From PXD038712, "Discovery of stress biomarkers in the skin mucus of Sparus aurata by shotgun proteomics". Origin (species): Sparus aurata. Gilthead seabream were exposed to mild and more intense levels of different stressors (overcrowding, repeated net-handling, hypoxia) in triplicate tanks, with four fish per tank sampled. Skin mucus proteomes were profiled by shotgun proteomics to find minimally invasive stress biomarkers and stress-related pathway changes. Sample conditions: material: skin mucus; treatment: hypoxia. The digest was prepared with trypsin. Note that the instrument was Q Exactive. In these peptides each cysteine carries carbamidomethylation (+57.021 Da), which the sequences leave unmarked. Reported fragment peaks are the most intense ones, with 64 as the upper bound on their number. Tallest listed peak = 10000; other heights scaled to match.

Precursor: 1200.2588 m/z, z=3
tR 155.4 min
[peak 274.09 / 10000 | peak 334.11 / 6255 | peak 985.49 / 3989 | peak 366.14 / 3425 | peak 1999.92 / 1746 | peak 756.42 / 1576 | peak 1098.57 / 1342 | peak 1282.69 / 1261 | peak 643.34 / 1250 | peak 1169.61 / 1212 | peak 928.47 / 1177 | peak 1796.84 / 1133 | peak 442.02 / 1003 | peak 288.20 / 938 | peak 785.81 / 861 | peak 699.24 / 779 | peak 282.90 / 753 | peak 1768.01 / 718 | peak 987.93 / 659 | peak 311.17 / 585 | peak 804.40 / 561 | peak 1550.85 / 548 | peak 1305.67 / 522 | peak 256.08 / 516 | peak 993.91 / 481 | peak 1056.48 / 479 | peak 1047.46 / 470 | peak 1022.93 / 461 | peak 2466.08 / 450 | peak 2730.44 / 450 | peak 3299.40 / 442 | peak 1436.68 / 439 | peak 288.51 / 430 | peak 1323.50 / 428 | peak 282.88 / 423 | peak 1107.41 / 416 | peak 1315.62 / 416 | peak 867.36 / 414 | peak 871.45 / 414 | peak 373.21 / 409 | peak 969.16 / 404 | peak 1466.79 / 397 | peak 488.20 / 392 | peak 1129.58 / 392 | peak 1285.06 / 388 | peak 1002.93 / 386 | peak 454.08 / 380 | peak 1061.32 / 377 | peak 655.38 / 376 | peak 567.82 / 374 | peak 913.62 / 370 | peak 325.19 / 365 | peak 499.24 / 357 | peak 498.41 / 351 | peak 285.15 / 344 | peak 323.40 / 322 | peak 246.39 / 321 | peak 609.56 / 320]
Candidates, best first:
1. ASDVDSACSSLDDPELAQLSAAILALGGDLPEELR	90%
PTMs: only the fixed ones; Elemental formula: C151H248N40O59S; Precursor error: +5.3 ppm; Share of listed intensity explained: 25%; Taxon: Sparus aurata; Neutral mass: 3597.755 Da; Stretches of unproven order: A1-D5, S6-D13, P14-I23, P31-E33, L34-R35
Annotation:
288.20	y(2)+
488.20	b(5)+
643.34	y(5)+
756.42	y(6)+
871.45	y(7)+
928.47	y(8)+
985.49	y(9)+
1098.57	y(10)+
1169.61	y(11)+
1282.69	y(12)+
1323.50	b(13)+